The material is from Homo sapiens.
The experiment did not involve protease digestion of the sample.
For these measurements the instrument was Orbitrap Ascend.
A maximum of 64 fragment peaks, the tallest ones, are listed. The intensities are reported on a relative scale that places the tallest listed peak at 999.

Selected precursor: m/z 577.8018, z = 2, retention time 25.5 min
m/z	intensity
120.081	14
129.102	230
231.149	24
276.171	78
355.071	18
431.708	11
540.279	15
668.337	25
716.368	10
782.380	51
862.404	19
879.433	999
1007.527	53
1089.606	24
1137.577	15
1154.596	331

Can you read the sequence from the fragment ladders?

A precursor at m/z 577.8018 with charge 2+ means a neutral mass of 1153.589 Da.

y ladder as read from the C-terminus, with water plus a proton (19.018) as the base:
y? 540.279: +521.261 = a gap of unknown composition
y? 668.337: +128.058 = Q
y? 782.380: +114.043 = N
y? 879.433: +97.053 = P
y? 1007.527: +128.094 = K
MH+ exceeds the last y ion by 147.07, corresponding to F

b ladder, starting at 1.007 for a proton, read from the N-terminus:
b2 276.171: +275.164 = tentatively F + K, order unknown
b? 716.368: +440.197 = a gap of unknown composition
What remains between the final b ion and the whole peptide (MH+, less water)? 420.22 = a gap of unknown composition

b 716.368 plus y 540.279 differs from the neutral mass plus two protons by 101.04 = T

Partial sequence: FKPNQT[420.22].

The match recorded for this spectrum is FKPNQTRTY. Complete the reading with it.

420.22 = RTY (calculated 420.212)
Peptide mass: 1153.588 Da (calculated).

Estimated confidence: 99%
Annotation: {"y4": 540.28, "y5": 668.34, "y6": 782.38, "y7": 879.43, "y8": 1007.53, "b2": 276.17, "b6": 716.37, "y7-NH3": 862.40, "y7-NH3^2+": 431.71, "precursor": 1154.60, "F immonium": 120.08}